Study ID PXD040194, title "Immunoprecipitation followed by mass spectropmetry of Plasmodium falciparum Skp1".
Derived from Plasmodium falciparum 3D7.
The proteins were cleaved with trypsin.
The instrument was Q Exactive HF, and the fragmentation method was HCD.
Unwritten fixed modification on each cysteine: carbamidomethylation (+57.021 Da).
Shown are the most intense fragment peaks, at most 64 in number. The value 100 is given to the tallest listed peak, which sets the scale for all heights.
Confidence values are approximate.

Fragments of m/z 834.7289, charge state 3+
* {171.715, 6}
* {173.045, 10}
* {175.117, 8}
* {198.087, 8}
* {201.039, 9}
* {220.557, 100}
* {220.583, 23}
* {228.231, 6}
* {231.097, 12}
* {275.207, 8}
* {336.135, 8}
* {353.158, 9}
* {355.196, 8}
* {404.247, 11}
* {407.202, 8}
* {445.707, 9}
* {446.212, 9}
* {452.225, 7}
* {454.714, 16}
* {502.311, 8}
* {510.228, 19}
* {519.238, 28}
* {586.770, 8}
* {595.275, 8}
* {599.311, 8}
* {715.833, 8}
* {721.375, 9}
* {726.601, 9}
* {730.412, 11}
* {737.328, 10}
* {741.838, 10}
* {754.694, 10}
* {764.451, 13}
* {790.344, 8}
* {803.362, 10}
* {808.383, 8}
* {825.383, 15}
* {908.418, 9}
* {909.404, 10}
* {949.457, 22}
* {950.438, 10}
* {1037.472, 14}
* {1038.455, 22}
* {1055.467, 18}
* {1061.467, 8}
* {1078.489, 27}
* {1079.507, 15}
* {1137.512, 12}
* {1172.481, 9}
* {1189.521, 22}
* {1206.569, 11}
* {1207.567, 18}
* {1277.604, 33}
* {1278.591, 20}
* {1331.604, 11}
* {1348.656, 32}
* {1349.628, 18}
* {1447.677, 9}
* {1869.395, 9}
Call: QSHVTNSATEVAAQENNSTEEKK (confidence 0.99)
Molecular formula: C100H164N32O43 | Theoretical neutral mass: 2501.1630 Da | Precursor mass error: +0.7 ppm | Intensity explained: 55% | Backbone bonds with an ion: 12 of 22 | From protein: EMP1-trafficking protein (PF3D7_1302000, Q8IEI6) | Residues: 97-119 | Protein's organism: Plasmodium falciparum | Observed mass: 2501.165 Da
Peak assignments:
* {171.715, 6} "unassigned"
* {173.045, 10} "unassigned"
* {175.117, 8} "unassigned"
* {198.087, 8} "b(2)-H2O"
* {201.039, 9} "unassigned"
* {220.557, 100} "unassigned"
* {220.583, 23} "unassigned"
* {228.231, 6} "unassigned"
* {231.097, 12} "internal TE"
* {275.207, 8} "y(2)"
* {336.135, 8} "b(3)-NH3"
* {353.158, 9} "b(3)"
* {355.196, 8} "unassigned"
* {404.247, 11} "y(3)"
* {407.202, 8} "unassigned"
* {445.707, 9} "unassigned"
* {446.212, 9} "unassigned"
* {452.225, 7} "b(4)"
* {454.714, 16} "b(9)-H2O²⁺"
* {502.311, 8} "unassigned"
* {510.228, 19} "unassigned"
* {519.238, 28} "b(10)-H2O²⁺"
* {586.770, 8} "unassigned"
* {595.275, 8} "y(10)-NH3²⁺"
* {599.311, 8} "unassigned"
* {715.833, 8} "y(13)-NH3²⁺"
* {721.375, 9} "y(6)"
* {726.601, 9} "unassigned"
* {730.412, 11} "unassigned"
* {737.328, 10} "b(7)-NH3"
* {741.838, 10} "unassigned"
* {754.694, 10} "unassigned"
* {764.451, 13} "unassigned"
* {790.344, 8} "unassigned"
* {803.362, 10} "unassigned"
* {808.383, 8} "unassigned"
* {825.383, 15} "b(8)"
* {908.418, 9} "b(9)-H2O"
* {909.404, 10} "b(9)-NH3"
* {949.457, 22} "y(8)"
* {950.438, 10} "unassigned"
* {1037.472, 14} "b(10)-H2O"
* {1038.455, 22} "b(10)-NH3"
* {1055.467, 18} "b(10)"
* {1061.467, 8} "y(9)-NH3"
* {1078.489, 27} "y(9)"
* {1079.507, 15} "unassigned"
* {1137.512, 12} "b(11)-NH3"
* {1172.481, 9} "unassigned"
* {1189.521, 22} "y(10)-NH3"
* {1206.569, 11} "y(10)"
* {1207.567, 18} "b(12)-H2O"
* {1277.604, 33} "y(11)"
* {1278.591, 20} "b(13)-H2O"
* {1331.604, 11} "y(12)-NH3"
* {1348.656, 32} "y(12)"
* {1349.628, 18} "unassigned"
* {1447.677, 9} "y(13)"
* {1869.395, 9} "unassigned"